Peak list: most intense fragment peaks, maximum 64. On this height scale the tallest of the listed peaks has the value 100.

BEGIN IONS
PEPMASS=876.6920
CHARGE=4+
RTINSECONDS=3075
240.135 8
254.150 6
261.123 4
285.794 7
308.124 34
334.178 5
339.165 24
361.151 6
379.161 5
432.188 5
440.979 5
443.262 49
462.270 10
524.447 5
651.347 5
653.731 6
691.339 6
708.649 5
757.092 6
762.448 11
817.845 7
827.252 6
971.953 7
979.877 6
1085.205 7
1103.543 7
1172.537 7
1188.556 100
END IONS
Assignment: SGYAAASILHEKGIYVAVNDQKPFEENEPAQK (prob. 0.60); else anything else (prob. 0.40)
Precursor neutral mass: 3502.739 Da
Peak assignments: b3 (308.124), internal-GIY (334.178), b4-H2O (361.151), b4 (379.161), b5-H2O (432.188), y4 (443.262), internal-KGIY (462.270), y10 (1188.556)

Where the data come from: Recorded for this sample: organism: Bacillus sp. Enzyme: trypsin.